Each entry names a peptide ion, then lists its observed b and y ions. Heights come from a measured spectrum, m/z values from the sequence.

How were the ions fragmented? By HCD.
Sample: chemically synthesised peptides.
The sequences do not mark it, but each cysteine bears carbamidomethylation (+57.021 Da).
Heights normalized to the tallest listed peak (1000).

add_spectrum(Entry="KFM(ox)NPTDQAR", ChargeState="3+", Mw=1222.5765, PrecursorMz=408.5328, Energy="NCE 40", moz=[175.12,212.11,246.16,269.13,276.17,344.17,374.21,423.21,425.69,489.24,537.25,590.29,687.34], height=[719,40,254,26,89,54,830,137,18,1000,217,353,58], ion=["y1","b3++","y2","b4++","b2","y6++","y3","b3","b7++","y4","b4","y5","y6"])

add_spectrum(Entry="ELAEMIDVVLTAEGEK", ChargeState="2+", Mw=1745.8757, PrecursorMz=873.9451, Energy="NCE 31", moz=[147.11,243.13,276.16,314.17,333.18,443.21,462.22,533.26,574.25,634.30,687.34,747.39,802.37,846.46,901.43,945.53,1000.50,1060.55,1173.64,1304.68,1433.72,1504.76], height=[46,302,9,257,174,248,186,242,156,423,67,492,38,532,35,314,17,1000,631,364,150,125], ion=["y1","b2","y2","b3","y3","b4","y4","y5","b5","y6","b6","y7","b7","y8","b8","y9","b9","y10","y11","y12","y13","y14"])

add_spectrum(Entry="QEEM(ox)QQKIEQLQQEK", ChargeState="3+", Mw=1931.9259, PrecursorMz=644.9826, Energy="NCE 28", moz=[147.11,258.11,266.64,276.16,323.18,387.15,387.21,404.21,451.73,459.70,508.27,516.24,532.27,534.19,572.32,580.77,636.35,645.36,662.24,700.38,701.34,773.42,773.90,790.30,838.42,893.92,902.46,902.94,1015.54,1031.48,1143.64,1160.53], height=[303,331,18,162,24,38,58,247,40,21,52,71,485,135,415,72,179,539,88,226,24,681,343,67,599,54,1000,156,378,20,78,26], ion=["y1","b2","y4++","y2","y5++","b3","y6++","y3","y7++","b7++","y8++","b8++","y4","b4","y9++","b9++","y10++","y5","b5","y11++","b11++","y6","y12++","b6","y13++","b14++","y7","y14++","y8","b8","y9","b9"])

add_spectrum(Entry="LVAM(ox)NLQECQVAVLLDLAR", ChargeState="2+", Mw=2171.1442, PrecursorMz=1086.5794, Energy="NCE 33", moz=[175.12,213.16,246.16,284.20,359.24,431.23,474.27,545.28,549.34,587.35,658.36,700.44,786.42,799.50,870.54,915.46,969.61,1097.67,1203.55,1257.70,1302.62,1373.66,1386.74,1514.80,1627.88,1741.93], height=[251,194,184,320,535,127,513,229,24,530,210,969,63,461,1000,71,459,352,30,707,27,20,715,560,124,73], ion=["y1","b2","y2","b3","y3","b4","y4","b5","y10++","y5","b6","y6","b7","y7","y8","b8","y9","y10","b10","y11","b11","b12","y12","y13","y14","y15"])

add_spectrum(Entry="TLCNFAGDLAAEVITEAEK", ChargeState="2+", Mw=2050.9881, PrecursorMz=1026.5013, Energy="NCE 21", moz=[147.11,215.14,276.16,347.19,375.17,476.24,489.21,577.28,636.28,690.37,707.32,764.34,782.40,789.44,839.42,879.37,918.48,919.44,989.51,992.45,1060.55,1063.49,1134.52,1173.64,1263.57,1288.66,1345.68,1362.64,1416.72,1475.72,1563.79,1576.77,1677.83,1705.81,1776.85,1837.86], height=[90,101,125,377,208,177,165,583,572,354,368,88,25,336,35,208,363,938,836,282,814,260,112,331,149,225,1000,152,874,120,200,29,195,46,24,34], ion=["y1","b2","y2","y3","b3","y4","b4","y5","b5","y6","b6","b7","y15++","y7","y16++","b8","y8","y17++","y9","b9","y10","b10","b11","y11","b12","y12","y13","b13","y14","b14","y15","b15","y16","b16","b17","y17"])

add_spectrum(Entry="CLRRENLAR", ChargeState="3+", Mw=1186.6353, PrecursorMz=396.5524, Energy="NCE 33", moz=[175.12,180.12,246.16,293.67,359.24,379.72,415.21,471.75,473.28,507.27,602.33], height=[1000,39,580,96,431,285,303,174,331,112,149], ion=["y1","y3++","y2","b4++","y3","y6++","b6++","b7++","y4","b8++","y5"])

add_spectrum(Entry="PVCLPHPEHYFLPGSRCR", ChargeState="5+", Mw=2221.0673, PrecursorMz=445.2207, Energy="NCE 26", moz=[175.12,197.13,244.79,246.13,352.68,356.51,357.16,366.68,385.86,410.86,423.22,431.55,459.89,465.73,470.24,496.76,497.58,506.91,534.26,552.60,567.30,578.28,578.29,584.95,615.79,622.65,646.82,675.99,689.32,711.34,759.87], height=[114,139,78,214,126,138,45,1000,68,67,477,73,69,65,62,669,68,546,423,130,116,251,251,346,185,94,112,80,91,56,205], ion=["y1","b2","y6+++","y3++","b6++","b9+++","b3","y6++","y9+++","b10+++","y7++","y10+++","b11+++","b8++","b4","y8++","b12+++","y12+++","b9++","y13+++","b5","y4","y9++","y14+++","b10++","y15+++","y10++","y16+++","b11++","y11++","y12++"])

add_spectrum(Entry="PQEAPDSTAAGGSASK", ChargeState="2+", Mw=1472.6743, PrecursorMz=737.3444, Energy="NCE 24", moz=[226.12,355.16,426.20,506.26,524.75,577.29,638.28,688.82,725.31,836.41,951.44,1048.49,1119.53,1248.57], height=[455,282,609,80,33,45,83,118,45,127,47,1000,248,403], ion=["b2","b3","b4","y6","y12++","y7","b6","y15++","b7","y10","y11","y12","y13","y14"])

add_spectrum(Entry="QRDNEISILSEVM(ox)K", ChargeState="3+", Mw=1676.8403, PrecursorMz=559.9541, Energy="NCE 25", moz=[143.09,147.11,294.15,322.14,361.69,378.69,393.22,422.20,478.74,518.29,522.26,535.29,609.29,643.28,722.38,756.36,835.46,843.40,922.49,956.48], height=[22,298,132,244,145,98,126,179,87,50,152,39,1000,855,963,296,184,461,653,281], ion=["b2++","y1","y2","b5++","y6++","b6++","y3","b7++","b8++","y9++","y4","b9++","y5","b5","y6","b6","y7","b7","y8","b8"])

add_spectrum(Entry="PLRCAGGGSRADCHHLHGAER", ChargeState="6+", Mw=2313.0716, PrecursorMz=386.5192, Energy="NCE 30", moz=[175.12,188.10,273.81,285.14,304.16,372.84,400.20,410.21,432.22,453.54,478.74,553.92,558.76,569.28,572.93,599.79,679.81,682.36], height=[598,105,149,370,265,180,160,328,1000,92,119,140,87,736,232,144,147,229], ion=["y1","y3++","y7+++","y5++","y2","y9+++","b12+++","y7++","y4","b13+++","y8++","y15+++","y9++","y5","y16+++","b12++","b13++","y6"])

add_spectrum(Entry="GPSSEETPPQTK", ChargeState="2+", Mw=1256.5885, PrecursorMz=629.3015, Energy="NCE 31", moz=[147.11,155.08,242.11,248.16,329.15,458.19,473.27,570.32,587.23,600.79,671.37,688.28,785.33,800.41,929.46,1016.49,1103.52], height=[145,292,250,159,77,72,138,1000,64,176,336,132,65,326,225,261,349], ion=["y1","b2","b3","y2","b4","b5","y4","y5","b6","y11++","y6","b7","b8","y7","y8","y9","y10"])

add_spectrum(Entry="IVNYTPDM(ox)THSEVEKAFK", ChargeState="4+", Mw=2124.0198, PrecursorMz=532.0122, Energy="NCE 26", moz=[147.11,213.16,284.16,294.18,327.20,361.22,365.22,392.54,441.55,469.25,490.27,493.31,512.25,537.78,545.93,588.31,591.31,600.28,611.29,622.36,638.29,638.30,660.31,661.82,671.32,719.34,721.42,767.86,818.39,850.47,880.91,899.92,937.50,956.94,1074.56], height=[13,282,10,13,74,7,16,3,3,7,20,12,328,10,196,27,8,44,14,7,95,95,4,42,32,41,6,1000,577,8,2,89,14,18,5], ion=["y1","b2","y7+++","y2","b3","y6++","y3","y10+++","y11+++","y8++","b4","y4","y13+++","y9++","y14+++","y10++","b5","y15+++","b16+++","y5","b11++","y16+++","b17+++","y11++","y17+++","y12++","y6","y13++","y14++","y7","b15++","y15++","y8","y16++","y9"])